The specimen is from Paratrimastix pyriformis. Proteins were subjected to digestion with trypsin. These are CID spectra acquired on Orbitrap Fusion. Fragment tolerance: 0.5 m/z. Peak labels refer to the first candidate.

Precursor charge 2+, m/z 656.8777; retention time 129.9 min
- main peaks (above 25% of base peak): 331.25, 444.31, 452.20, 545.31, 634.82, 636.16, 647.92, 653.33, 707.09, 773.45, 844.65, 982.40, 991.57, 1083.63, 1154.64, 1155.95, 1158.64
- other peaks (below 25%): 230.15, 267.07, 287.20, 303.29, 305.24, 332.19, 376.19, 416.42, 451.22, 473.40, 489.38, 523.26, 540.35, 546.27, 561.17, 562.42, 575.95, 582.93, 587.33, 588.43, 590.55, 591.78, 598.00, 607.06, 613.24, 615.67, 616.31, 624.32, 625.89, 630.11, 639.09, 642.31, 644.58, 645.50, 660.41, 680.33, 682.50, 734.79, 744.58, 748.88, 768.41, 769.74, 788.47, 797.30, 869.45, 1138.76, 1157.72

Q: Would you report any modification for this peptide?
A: Yes, the peptide bears a TMT 6/10/11-plex tag on the N-terminus.

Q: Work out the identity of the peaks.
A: y4 540.35; y5 +L 653.33; y6 +D 768.41; y7 +T 869.45; y8 +L 982.40; b1 +[TMT6plex]-T 331.25; b2 +L 444.31; b3 +T 545.31; b4 +D 660.41; b5 +L 773.45; b6 +A 844.65; b7 +F 991.57; b8 +F 1138.76; y3-H2O 451.22; y3-NH3 452.20; y4-NH3 523.26; b4-H2O 642.31; a1 303.29; prec-H2O++ 647.92; b3 isotope 546.27

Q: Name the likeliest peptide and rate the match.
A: [TMT6plex]-TLTDLAFFR 0.99

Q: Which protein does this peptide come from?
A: TBC1 domain family member 14 (PAPYR_9298, A0ABQ8U8R5), residues 151 to 159.

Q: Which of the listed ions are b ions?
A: b1, b2, b3, b4, b5, b6, b7 and b8.

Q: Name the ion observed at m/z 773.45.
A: m/z 773.45 is identified as b5, representing the first 5 residues (TLTDL), charge 1+.